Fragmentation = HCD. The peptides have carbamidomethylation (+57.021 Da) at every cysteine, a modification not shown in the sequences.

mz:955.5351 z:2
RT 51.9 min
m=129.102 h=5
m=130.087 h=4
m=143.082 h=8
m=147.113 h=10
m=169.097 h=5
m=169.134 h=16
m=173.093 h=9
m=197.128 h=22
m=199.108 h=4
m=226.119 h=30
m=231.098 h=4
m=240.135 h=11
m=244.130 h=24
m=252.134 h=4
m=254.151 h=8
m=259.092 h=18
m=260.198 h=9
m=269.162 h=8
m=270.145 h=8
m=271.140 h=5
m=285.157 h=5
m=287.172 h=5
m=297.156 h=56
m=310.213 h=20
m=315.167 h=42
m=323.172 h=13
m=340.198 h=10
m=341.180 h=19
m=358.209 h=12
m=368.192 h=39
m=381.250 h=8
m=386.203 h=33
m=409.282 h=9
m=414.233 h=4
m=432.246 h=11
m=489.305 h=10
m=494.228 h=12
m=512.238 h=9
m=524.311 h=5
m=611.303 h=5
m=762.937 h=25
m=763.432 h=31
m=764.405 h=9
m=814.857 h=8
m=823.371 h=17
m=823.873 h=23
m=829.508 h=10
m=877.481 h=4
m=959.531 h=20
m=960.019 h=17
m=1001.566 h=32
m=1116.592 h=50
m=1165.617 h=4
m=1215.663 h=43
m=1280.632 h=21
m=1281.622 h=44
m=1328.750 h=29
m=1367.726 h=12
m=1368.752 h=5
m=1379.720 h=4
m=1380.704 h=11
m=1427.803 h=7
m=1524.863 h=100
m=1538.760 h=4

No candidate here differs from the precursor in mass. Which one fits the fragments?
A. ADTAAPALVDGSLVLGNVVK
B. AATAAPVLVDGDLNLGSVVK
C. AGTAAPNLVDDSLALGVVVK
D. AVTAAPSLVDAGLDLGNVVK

B
b and y ions matched in the spectrum: 1 for A, 14 for B, 1 for C and 2 for D.

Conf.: 99%
Peak annotations: 129.102 y1-H2O+, 130.087 y1-NH3+, 143.082 b2+, 147.113 y1+, 169.097 internal AP, 169.134 internal PV-CO, 173.093 internal AT, 197.128 internal PV, 226.119 b3-H2O+, 240.135 internal AAP, 244.130 b3+, 285.157 internal NLG, 287.172 a4+, 297.156 b4-H2O+, 310.213 internal PVL, 315.167 b4+, 341.180 internal TAAP, 358.209 a5+, 368.192 b5-H2O+, 381.250 internal APVL, 386.203 b5+, 409.282 internal PVLV, 489.305 y5+, 524.311 internal PVLVD, 762.937 y15++, 763.432 y15++ isotope, 829.508 y8+, 1001.566 y10+, 1116.592 y11+, 1215.663 y12+, 1328.750 y13+, 1427.803 y14+, 1524.863 y15+